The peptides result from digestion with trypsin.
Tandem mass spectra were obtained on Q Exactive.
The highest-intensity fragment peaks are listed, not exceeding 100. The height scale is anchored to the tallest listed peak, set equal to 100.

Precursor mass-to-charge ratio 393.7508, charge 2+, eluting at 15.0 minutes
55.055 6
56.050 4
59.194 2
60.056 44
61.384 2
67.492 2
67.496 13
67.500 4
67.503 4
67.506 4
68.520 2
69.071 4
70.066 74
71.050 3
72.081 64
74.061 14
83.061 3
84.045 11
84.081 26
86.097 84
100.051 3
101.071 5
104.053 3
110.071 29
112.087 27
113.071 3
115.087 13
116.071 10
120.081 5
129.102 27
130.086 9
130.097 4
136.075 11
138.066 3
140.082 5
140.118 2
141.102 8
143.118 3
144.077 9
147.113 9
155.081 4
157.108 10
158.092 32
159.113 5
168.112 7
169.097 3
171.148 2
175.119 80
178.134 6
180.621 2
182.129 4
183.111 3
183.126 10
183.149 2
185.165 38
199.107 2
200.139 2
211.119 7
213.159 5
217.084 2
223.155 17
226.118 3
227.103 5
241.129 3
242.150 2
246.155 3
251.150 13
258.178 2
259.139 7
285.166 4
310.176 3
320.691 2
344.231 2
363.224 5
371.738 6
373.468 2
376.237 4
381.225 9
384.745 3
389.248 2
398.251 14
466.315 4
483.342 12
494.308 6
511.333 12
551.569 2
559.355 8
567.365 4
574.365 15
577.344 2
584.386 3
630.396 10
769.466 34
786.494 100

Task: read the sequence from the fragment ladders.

With m/z 393.7508 and charge 2+, the precursor has a neutral mass of 785.487 Da.

y ladder (C-terminus first), start = water + proton (19.018):
y1 175.119: +156.101 = R
y3 389.248: +214.129 = a gap that may be L/I + T (this step gives no order)
y5 559.355: +170.107 = a gap that may be A + V, or G + L/I (this step gives no order)
y6 630.396: +71.041 = A
Beyond the last y ion, up to the whole peptide (MH+): 156.10 = R

b ladder (N-terminus first), start = proton (1.007):
b? 285.166: +284.159 = a gap that may be Q + R (this step gives no order)
b? 398.251: +113.085 = L/I
b? 511.333: +113.082 = L/I
Last b ion to MH+ minus water: 257.15 = a gap that may be E + K, or R + T (this step gives no order)

Across the two ladders, b 285.166 to the complement of y 559.355: 57.02 = G
Across the two ladders, b 511.333 to the complement of y 175.119: 101.05 = T

Matched peptide: RAGLLTR. Calculated mass: 785.487 Da. The mass differences alone cannot distinguish L from I.

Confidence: very high, 99%
Peaks accounted for: [(786.494, "precursor+"), (86.097, "immonium L/I"), (175.119, "y1+"), (158.092, "y1-NH3+"), (112.087, "immonium R-NH3"), (74.061, "immonium T"), (398.251, "b4+"), (511.333, "b5+"), (483.342, "a5+"), (630.396, "y6+"), (157.108, "y1-H2O+"), (381.225, "b4-NH3+"), (559.355, "y5+"), (259.139, "y2-NH3+"), (211.119, "b2-NH3+"), (494.308, "b5-NH3+"), (285.166, "b3+"), (384.745, "precursor-H2O++"), (389.248, "y3+"), (242.150, "int AGL")]